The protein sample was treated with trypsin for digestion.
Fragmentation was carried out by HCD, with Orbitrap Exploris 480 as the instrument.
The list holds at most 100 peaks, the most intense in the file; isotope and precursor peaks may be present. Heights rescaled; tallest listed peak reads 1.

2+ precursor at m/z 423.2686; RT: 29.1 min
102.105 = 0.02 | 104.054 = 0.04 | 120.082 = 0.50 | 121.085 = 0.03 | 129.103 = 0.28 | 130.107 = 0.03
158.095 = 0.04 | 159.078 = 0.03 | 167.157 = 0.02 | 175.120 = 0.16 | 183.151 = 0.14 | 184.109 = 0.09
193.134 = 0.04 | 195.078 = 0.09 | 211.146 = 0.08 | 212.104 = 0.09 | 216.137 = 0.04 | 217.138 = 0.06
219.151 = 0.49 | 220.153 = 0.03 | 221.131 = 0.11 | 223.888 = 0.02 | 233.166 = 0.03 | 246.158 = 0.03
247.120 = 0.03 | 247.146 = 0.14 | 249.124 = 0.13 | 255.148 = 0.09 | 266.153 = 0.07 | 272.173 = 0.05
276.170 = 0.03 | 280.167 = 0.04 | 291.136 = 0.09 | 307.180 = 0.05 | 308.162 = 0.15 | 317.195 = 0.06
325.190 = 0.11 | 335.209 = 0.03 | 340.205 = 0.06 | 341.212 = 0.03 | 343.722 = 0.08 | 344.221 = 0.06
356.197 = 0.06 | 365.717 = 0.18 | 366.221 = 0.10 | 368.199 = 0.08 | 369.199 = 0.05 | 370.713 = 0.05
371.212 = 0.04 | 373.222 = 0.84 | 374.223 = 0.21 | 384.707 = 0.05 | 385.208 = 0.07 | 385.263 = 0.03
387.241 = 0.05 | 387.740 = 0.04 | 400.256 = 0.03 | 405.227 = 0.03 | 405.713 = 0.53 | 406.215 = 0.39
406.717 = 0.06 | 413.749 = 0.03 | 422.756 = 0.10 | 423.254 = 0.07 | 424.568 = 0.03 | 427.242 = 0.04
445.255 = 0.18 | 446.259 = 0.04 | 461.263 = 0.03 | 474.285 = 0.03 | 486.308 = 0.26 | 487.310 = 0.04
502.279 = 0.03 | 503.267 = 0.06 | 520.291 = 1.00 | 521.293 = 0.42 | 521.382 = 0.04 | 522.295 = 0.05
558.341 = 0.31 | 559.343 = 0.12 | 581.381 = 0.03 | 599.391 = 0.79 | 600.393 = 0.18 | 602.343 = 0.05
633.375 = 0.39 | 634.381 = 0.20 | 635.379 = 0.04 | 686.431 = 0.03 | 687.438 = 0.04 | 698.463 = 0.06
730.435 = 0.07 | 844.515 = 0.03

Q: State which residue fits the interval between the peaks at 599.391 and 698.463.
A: Subtraction gives 99.072, which matches the residue mass of valine (V) (99.068).

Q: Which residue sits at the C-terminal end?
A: Arginine, written R.

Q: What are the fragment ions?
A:
- imm F, 120.082
- imm F iso1, 121.085
- y1-NH3, 158.095
- y1, 175.120
- a2, 219.151
- a2 iso1, 220.153
- b2, 247.146
- y2-NH3, 255.148
- y2, 272.173
- y3, 385.263
- y4, 486.308
- y4 iso1, 487.310
- y5-H2O, 581.381
- y5, 599.391
- y5 iso1, 600.393
- y6, 698.463

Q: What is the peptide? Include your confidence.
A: FVLTIPR [very strong, 99%]

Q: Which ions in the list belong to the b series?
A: b2.

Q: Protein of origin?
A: histidine kinase (C3Y92_11470, A0A4P6HLE4, Solidesulfovibrio carbinolicus), residues 353 to 359.

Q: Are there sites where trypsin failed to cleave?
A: Count: 0.